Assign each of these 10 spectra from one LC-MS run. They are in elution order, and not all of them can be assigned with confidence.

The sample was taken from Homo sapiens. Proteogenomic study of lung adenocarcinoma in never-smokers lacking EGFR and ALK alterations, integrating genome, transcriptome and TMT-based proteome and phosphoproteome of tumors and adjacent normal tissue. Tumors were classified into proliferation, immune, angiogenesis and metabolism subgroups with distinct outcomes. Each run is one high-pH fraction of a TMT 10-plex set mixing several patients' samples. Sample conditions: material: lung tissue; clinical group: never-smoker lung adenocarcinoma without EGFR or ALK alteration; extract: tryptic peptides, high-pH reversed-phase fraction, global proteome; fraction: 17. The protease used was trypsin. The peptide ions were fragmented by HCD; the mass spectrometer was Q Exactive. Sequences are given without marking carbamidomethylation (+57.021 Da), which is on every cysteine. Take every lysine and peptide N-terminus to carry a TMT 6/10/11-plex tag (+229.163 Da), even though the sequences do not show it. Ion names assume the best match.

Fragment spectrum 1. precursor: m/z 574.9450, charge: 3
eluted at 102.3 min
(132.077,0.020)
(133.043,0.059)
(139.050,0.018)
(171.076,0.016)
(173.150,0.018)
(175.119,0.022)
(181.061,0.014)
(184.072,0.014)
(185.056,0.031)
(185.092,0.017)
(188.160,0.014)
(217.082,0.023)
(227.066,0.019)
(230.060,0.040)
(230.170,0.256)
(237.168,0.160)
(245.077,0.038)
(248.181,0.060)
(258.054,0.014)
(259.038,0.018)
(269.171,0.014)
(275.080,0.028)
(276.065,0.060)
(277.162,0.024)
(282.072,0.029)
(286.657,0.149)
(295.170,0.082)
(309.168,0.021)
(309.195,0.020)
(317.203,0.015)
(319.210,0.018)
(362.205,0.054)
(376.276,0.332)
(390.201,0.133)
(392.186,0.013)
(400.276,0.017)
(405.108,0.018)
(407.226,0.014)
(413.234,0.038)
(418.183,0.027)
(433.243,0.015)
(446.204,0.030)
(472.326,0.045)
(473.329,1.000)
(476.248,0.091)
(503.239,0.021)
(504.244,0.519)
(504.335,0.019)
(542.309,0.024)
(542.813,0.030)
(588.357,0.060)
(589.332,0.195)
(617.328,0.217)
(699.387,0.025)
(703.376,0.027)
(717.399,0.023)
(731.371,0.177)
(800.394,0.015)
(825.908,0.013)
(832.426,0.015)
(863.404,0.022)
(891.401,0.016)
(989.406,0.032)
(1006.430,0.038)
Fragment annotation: 133.04 is C(cam) immonium, 217.08 is int. DE-CO, 227.07 is int. DE-H2O, 230.17 is cleaved tag, 237.17 is y2++, 245.08 is int. DE, 275.08 is int. NC, 276.07 is int. CD, 362.21 is a1, 376.28 is y1, 390.20 is b1, 405.11 is int. CDE, 473.33 is y2, 476.25 is a2, 504.24 is b2, 588.36 is y3, 589.33 is a3, 617.33 is b3, 699.39 is y4-H2O, 703.38 is a4, 717.40 is y4, 731.37 is b4, 832.43 is y5, 863.40 is a5, 891.40 is b5, 989.41 is b6-NH3, 1006.43 is b6
Proposed peptides:
1. CNINCDEDPK 0.99
Molecular formula: C64[13C]8H117N17[15N]2O25S2 | Monoisotopic mass: 1721.8119 Da | Organism: Homo sapiens | Order taken from the database: none

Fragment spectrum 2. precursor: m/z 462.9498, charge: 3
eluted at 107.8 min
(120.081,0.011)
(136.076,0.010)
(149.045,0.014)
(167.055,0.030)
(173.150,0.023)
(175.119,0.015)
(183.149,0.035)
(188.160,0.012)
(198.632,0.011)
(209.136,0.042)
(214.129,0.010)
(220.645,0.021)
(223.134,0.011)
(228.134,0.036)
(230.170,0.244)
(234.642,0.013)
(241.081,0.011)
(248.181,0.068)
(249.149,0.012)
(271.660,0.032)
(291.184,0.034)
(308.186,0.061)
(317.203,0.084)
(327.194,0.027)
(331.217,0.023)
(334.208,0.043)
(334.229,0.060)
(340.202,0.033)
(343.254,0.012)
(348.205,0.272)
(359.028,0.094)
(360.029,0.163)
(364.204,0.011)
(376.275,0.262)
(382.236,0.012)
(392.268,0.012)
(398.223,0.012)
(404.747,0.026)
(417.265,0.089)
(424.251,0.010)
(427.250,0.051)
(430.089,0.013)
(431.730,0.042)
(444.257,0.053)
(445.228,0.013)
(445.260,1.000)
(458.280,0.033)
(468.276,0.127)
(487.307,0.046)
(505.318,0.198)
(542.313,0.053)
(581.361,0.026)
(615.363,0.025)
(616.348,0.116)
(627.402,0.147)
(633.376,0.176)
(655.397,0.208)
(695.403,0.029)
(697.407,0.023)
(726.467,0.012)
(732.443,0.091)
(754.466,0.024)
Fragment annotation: 228.13 is int. VQ, 230.17 is cleaved tag, 308.19 is y3-H2O++, 317.20 is b1, 376.28 is y1, 417.27 is a2, 427.25 is b2-H2O, 445.26 is b2, 487.31 is y2-H2O, 505.32 is y2, 542.31 is b3, 615.36 is y3-H2O, 616.35 is y3-NH3, 627.40 is a4, 633.38 is y3, 655.40 is b4, 726.47 is a5, 732.44 is y4, 754.47 is b5
Proposed peptides:
1. SQPLVQEK 0.99
Molecular formula: C56[13C]8H109N13[15N]2O18 | Monoisotopic mass: 1385.8284 Da | Order taken from the database: none

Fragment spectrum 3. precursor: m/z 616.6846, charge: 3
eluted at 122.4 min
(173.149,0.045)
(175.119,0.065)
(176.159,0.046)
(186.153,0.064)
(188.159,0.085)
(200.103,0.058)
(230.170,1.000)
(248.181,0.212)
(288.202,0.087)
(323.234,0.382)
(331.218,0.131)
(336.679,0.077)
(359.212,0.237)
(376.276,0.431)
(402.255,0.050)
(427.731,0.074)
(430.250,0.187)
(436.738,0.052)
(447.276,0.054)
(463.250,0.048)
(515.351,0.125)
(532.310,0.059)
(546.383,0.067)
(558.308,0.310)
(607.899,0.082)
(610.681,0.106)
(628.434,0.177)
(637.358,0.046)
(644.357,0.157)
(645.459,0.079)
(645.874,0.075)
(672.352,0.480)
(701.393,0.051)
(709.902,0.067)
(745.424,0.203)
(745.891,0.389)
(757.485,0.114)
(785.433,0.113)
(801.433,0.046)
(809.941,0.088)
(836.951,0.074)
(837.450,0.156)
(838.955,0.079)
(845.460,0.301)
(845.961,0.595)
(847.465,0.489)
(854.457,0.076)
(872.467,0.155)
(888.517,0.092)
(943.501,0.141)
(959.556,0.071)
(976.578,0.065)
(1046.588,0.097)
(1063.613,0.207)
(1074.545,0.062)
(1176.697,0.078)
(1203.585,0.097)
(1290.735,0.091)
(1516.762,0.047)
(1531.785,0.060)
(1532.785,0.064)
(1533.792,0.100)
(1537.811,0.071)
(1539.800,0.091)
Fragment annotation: 200.10 is int. AQ, 230.17 is cleaved tag, 323.23 is y3++, 331.22 is a1, 359.21 is b1, 376.28 is y1, 402.26 is a2, 430.25 is b2, 515.35 is y2-NH3, 532.31 is y7++, 558.31 is b3, 610.68 is prec-H2O+++, 628.43 is y3-NH3, 637.36 is y9-NH3++, 644.36 is a4, 645.46 is y3, 645.87 is y9++, 672.35 is b4, 701.39 is y10-NH3++, 709.90 is y10++, 745.42 is y11++, 785.43 is b5, 854.46 is b6-H2O, 872.47 is b6, 888.52 is y5-NH3, 943.50 is b7, 959.56 is y6-NH3, 976.58 is y6, 1046.59 is y7-NH3, 1063.61 is y7, 1074.55 is b8, 1176.70 is y8, 1203.59 is b9, 1290.74 is y9
Proposed peptides:
1. EAQNLSAMEIRK 0.99
Molecular formula: C73[13C]8H140N20[15N]2O24S | Monoisotopic mass: 1847.0341 Da | Organism: Homo sapiens | Order taken from the database: I10-R11

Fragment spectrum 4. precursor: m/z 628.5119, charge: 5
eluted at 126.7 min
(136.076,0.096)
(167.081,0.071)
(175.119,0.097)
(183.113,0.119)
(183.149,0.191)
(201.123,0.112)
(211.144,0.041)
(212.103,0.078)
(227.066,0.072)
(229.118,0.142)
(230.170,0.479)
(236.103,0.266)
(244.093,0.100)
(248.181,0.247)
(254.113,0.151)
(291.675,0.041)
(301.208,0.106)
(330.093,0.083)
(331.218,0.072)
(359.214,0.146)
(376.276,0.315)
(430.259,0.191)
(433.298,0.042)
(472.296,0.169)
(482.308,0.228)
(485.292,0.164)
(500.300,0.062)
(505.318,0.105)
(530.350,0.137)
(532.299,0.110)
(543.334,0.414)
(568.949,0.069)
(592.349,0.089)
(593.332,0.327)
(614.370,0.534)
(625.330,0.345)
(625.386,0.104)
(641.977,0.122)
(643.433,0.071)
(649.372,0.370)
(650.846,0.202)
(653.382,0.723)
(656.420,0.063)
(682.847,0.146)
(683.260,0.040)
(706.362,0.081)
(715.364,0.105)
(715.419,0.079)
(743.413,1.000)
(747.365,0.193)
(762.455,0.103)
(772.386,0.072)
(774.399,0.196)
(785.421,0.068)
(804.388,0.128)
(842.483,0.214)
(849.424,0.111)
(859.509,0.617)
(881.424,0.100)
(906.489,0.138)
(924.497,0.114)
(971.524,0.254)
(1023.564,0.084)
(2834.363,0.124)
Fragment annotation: 230.17 is cleaved tag, 331.22 is a1, 359.21 is b1, 376.28 is y1, 433.30 is y2, 472.30 is b2, 530.35 is y3, 543.33 is b3, 614.37 is b4, 715.42 is a5, 743.41 is b5, 842.48 is b6, 971.52 is b7
Proposed peptides:
1. ELAAEVEVQDGPNEDGEM[Oxidation]FM[Oxidation]RPGK 0.90
Molecular formula: C127[13C]8H214N32[15N]2O47S2 | Monoisotopic mass: 3137.5051 Da | Organism: Homo sapiens | Order taken from the database: V8-R21

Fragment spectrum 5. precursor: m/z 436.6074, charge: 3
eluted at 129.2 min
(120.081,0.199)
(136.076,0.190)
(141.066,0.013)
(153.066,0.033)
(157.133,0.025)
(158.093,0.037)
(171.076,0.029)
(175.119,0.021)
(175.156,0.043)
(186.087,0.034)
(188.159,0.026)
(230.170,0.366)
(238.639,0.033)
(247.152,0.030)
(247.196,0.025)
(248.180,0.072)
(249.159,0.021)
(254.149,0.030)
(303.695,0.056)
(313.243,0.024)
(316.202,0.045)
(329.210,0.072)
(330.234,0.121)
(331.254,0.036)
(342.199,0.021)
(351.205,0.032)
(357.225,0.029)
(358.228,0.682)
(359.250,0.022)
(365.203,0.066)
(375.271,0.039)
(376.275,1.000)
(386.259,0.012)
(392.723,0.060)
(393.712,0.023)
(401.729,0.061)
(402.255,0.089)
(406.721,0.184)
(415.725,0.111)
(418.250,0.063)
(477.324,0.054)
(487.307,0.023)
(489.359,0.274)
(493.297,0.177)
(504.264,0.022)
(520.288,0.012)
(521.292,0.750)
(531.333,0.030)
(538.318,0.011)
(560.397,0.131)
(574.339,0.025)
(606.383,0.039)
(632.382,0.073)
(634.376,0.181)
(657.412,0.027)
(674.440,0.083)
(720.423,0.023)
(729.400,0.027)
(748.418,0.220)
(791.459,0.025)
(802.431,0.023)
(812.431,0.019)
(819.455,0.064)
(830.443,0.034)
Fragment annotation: 136.08 is Y immonium, 158.09 is int. NA-CO, 186.09 is int. NA, 230.17 is cleaved tag, 329.21 is y4-NH3++, 330.23 is a1, 358.23 is b1, 359.25 is y1-NH3, 376.28 is y1, 489.36 is y2, 493.30 is a2, 504.26 is b2-NH3, 521.29 is b2, 560.40 is y3, 606.38 is a3, 634.38 is b3, 657.41 is y4-NH3, 674.44 is y4, 720.42 is a4, 748.42 is b4, 791.46 is a5, 802.43 is b5-NH3, 819.46 is b5
Proposed peptides:
1. QYINAIK 0.75
2. GAYLNALK 0.15
More than one peptide fits the precursor and some of the fragments.

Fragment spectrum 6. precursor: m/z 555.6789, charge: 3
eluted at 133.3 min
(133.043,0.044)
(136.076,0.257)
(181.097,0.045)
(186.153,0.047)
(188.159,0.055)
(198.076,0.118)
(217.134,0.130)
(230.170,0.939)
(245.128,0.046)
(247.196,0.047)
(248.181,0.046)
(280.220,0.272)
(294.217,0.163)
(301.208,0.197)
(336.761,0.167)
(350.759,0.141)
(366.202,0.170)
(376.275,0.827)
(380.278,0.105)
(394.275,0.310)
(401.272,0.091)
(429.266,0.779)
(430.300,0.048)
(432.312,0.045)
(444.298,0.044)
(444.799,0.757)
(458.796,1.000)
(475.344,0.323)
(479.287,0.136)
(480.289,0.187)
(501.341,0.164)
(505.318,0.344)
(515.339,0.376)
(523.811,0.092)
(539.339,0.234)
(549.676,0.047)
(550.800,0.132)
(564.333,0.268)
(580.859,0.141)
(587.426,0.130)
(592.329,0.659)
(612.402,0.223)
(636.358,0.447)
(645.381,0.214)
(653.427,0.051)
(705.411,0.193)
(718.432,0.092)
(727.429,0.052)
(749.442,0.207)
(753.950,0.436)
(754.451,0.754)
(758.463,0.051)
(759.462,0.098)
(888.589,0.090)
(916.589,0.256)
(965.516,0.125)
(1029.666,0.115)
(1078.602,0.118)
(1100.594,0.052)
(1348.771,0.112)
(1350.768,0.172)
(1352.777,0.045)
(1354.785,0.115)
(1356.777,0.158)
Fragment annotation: 230.17 is cleaved tag, 294.22 is b1++, 350.76 is b2++, 376.28 is y1, 394.28 is b3++, 458.80 is b4++, 505.32 is y2, 515.34 is b5++, 549.68 is prec-H2O+++, 580.86 is b6++, 587.43 is b1, 636.36 is y3, 645.38 is b7++, 749.44 is y4, 888.59 is a4, 916.59 is b4, 965.52 is y6, 1029.67 is b5, 1078.60 is y7
Proposed peptides:
1. KLSEIMEK 0.99
Molecular formula: C66[13C]12H136N13[15N]3O20S | Monoisotopic mass: 1664.0151 Da | Organism: Homo sapiens | Order taken from the database: none

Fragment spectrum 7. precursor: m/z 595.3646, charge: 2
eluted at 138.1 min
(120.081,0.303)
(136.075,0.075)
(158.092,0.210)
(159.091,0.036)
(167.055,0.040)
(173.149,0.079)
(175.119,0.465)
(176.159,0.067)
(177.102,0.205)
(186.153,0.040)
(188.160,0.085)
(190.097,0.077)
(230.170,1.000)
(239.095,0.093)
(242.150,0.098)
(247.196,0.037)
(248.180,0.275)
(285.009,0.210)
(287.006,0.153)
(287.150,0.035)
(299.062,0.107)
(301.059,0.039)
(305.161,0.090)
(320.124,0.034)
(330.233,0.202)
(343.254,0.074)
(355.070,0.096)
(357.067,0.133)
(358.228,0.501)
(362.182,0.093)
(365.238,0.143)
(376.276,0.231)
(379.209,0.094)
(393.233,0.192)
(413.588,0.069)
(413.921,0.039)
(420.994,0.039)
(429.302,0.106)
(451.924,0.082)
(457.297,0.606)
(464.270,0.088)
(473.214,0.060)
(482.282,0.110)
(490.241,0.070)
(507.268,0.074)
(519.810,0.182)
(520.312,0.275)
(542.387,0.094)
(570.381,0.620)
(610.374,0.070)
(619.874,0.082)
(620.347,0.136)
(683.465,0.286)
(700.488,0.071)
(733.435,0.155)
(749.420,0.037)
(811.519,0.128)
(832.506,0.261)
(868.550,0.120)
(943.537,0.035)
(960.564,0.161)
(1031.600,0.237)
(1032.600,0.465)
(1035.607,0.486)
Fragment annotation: 120.08 is F immonium, 158.09 is y1-NH3, 175.12 is y1, 230.17 is cleaved tag, 242.15 is int. IQ, 305.16 is y2-NH3, 330.23 is a1, 358.23 is b1, 362.18 is y3-NH3, 379.21 is y3, 429.30 is a2, 457.30 is b2, 490.24 is y4-NH3, 507.27 is y4, 542.39 is a3, 570.38 is b3, 620.35 is y5, 683.47 is b4, 733.44 is y6, 811.52 is b5, 832.51 is y7, 868.55 is b6
Proposed peptides:
1. QVIIQGFR 0.99
Molecular formula: C52[13C]4H93N14[15N]O13 | Monoisotopic mass: 1188.7182 Da | Organism: Homo sapiens | Order taken from the database: none

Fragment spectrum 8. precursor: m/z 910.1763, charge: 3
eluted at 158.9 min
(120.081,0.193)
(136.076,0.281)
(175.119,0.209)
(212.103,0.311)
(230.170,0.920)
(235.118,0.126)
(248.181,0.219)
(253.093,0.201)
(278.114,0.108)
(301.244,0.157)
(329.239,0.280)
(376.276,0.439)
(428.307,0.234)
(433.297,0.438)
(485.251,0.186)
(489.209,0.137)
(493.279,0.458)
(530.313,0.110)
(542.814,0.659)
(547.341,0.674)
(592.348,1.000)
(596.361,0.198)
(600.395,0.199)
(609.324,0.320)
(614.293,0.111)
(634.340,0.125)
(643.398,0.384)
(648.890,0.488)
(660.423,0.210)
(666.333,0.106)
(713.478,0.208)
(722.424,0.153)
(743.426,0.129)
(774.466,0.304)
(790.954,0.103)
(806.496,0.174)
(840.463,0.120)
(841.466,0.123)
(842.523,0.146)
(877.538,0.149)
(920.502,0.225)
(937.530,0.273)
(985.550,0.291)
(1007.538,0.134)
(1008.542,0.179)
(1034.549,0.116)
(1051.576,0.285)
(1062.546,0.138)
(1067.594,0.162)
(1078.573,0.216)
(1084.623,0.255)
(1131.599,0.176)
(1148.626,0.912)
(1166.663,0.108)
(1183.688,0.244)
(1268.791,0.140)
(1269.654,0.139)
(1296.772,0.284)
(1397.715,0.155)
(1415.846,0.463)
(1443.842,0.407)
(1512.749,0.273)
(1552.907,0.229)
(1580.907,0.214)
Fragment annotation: 120.08 is F immonium, 136.08 is Y immonium, 212.10 is int. PN, 230.17 is cleaved tag, 235.12 is int. HP, 278.11 is int. NY, 376.28 is y1, 433.30 is y2, 489.21 is int. PNYN, 493.28 is b6++, 530.31 is y3-NH3, 542.81 is b7++, 547.34 is y3, 592.35 is b8++, 643.40 is y4-NH3, 648.89 is b9++, 660.42 is y4, 722.42 is b10++, 743.43 is b4, 774.47 is y5, 790.95 is b11++, 920.50 is y6-NH3, 937.53 is y6, 985.55 is b6, 1034.55 is y7-NH3, 1051.58 is y7, 1067.59 is b7-NH3, 1084.62 is b7, 1131.60 is y8-NH3, 1148.63 is y8, 1166.66 is b8-NH3, 1183.69 is b8, 1296.77 is b9, 1415.85 is a10, 1443.84 is b10, 1552.91 is a11, 1580.91 is b11
Proposed peptides:
1. RDLEIEVVLFHPNYNINGK 0.99
Molecular formula: C119[13C]8H200N30[15N]2O34 | Monoisotopic mass: 2727.5114 Da | Organism: Homo sapiens | Order taken from the database: R1-E4, I5-E6

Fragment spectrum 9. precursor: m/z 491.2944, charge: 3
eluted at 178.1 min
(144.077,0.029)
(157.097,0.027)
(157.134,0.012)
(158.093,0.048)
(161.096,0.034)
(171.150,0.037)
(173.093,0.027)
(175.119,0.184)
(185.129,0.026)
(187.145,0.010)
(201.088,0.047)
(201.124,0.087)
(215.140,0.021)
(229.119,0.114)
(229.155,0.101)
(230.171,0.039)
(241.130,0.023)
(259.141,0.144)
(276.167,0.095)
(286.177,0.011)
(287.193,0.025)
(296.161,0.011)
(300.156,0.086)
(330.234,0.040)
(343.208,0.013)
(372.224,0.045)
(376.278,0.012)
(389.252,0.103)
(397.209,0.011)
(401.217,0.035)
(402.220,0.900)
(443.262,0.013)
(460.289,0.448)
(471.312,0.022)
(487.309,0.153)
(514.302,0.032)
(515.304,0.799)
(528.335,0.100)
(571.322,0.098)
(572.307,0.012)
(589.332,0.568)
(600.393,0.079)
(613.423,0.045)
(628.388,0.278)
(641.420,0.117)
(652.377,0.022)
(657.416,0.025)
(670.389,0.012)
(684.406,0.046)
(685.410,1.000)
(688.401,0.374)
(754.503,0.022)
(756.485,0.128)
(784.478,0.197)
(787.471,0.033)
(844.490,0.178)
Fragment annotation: 157.10 is int. GV, 157.13 is int. AL-CO, 158.09 is y1-NH3, 173.09 is int. EA-CO, 175.12 is y1, 185.13 is int. AL, 187.15 is int. LT-CO, 201.09 is int. EA, 201.12 is int. DL-CO, 215.14 is int. LT, 229.12 is int. DL, 230.17 is cleaved tag, 259.14 is y2-NH3, 276.17 is y2, 286.18 is int. ALT, 287.19 is b1, 300.16 is int. VEA, 372.22 is y3-NH3, 389.25 is y3, 402.22 is b2, 443.26 is y4-NH3, 460.29 is y4, 487.31 is a3, 515.30 is b3, 571.32 is y5-H2O, 572.31 is y5-NH3, 589.33 is y5, 600.39 is a4, 628.39 is b4, 657.42 is a5, 670.39 is y6-H2O, 685.41 is b5, 688.40 is y6, 756.49 is a6, 784.48 is b6, 787.47 is y7, 844.49 is y8
Proposed peptides:
1. GDLIGVVEALTR 0.99
Molecular formula: C62[13C]4H115N16[15N]O20 | Monoisotopic mass: 1470.8609 Da | Organism: Homo sapiens | Order taken from the database: none

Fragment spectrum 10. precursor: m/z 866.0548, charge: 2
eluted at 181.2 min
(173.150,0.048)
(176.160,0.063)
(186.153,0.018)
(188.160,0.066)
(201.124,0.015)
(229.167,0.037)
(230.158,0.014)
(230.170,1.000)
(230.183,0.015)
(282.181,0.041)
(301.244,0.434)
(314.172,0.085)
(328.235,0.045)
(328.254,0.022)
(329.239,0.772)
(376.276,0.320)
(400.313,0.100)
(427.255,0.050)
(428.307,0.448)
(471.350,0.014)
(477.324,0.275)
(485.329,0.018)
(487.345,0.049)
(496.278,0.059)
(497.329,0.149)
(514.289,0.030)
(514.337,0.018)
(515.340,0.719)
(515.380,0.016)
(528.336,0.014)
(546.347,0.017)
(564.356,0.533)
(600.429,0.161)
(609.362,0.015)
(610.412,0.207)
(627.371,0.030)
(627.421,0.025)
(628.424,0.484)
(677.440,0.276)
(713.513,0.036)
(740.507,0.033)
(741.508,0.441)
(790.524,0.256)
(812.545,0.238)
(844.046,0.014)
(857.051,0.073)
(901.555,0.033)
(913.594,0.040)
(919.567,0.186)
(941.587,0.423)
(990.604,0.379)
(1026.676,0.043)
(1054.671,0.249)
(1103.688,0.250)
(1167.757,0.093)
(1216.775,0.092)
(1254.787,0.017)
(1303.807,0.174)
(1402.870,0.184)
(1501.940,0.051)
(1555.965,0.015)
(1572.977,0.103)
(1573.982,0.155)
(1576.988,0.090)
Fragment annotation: 201.12 is int. SI, 230.17 is cleaved tag, 301.24 is a1, 314.17 is int. IAE, 329.24 is b1, 376.28 is y1, 400.31 is a2, 427.26 is int. IIAE, 428.31 is b2, 477.32 is y2, 487.35 is a3, 497.33 is b3-H2O, 515.34 is b3, 546.35 is y3-H2O, 564.36 is y3, 600.43 is a4, 610.41 is b4-H2O, 628.42 is b4, 677.44 is y4, 713.51 is a5, 741.51 is b5, 790.52 is y5, 812.55 is b6, 857.05 is prec-H2O++, 901.56 is y6-H2O, 913.59 is a7, 919.57 is y6, 941.59 is b7, 990.60 is y7, 1026.68 is a8, 1054.67 is b8, 1103.69 is y8, 1167.76 is b9, 1216.78 is y9, 1254.79 is b10, 1303.81 is y10, 1402.87 is y11
Proposed peptides:
1. VVSIIAELLSTK 0.99
Molecular formula: C74[13C]8H145N15[15N]2O22 | Monoisotopic mass: 1730.0959 Da | Organism: Homo sapiens | Order taken from the database: none